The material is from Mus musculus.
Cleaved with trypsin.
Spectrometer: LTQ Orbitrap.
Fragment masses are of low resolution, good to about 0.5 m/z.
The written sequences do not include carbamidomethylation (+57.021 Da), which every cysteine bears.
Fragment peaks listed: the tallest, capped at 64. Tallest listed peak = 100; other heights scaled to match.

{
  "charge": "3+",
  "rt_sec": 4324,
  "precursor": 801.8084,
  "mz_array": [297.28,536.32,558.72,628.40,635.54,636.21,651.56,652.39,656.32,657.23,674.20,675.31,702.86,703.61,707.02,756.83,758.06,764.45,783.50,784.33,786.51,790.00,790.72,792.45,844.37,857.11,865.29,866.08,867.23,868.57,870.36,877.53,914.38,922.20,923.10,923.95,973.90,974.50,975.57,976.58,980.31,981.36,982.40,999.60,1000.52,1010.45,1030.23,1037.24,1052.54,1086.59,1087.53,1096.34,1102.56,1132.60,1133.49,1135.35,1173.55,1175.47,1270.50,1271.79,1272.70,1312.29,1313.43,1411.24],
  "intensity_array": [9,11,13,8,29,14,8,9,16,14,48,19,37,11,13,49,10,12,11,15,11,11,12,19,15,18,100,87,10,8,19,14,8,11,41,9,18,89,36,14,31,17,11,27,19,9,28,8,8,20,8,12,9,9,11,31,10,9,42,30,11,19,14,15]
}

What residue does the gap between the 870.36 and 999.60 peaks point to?
Measured gap 129.24 versus residue mass 129.04: a match to glutamate (E).

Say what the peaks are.
536.32 y4 | 636.21 y11++ | 651.56 b12++ | 656.32 b6-H2O | 674.20 b6 | 675.31 b6 iso1 | 702.86 y12++ | 764.45 y6 | 865.29 y15++ | 870.36 b8 | 877.53 y7 | 923.10 y16++ | 974.50 y8 | 975.57 y8 iso1 | 980.31 y17++ | 999.60 b9 | 1000.52 b9 iso1 | 1030.23 y18++ | 1086.59 y19++ | 1102.56 y9 | 1133.49 b10 | 1135.35 y20++ | 1173.55 y10 | 1270.50 y11

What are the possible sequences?
- K(+6.02)PLVDDPVEK(+6.02)PAQPIEVLLER(+6.02)	0.99

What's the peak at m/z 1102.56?
m/z 1102.56 is assigned as y9, that is, the last 9 residues (QPIEVLLER), charge 1+.

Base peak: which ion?
Assignment for m/z 865.29: y15++, i.e. the last 15 residues (PVEKPAQPIEVLLER), charge 2+.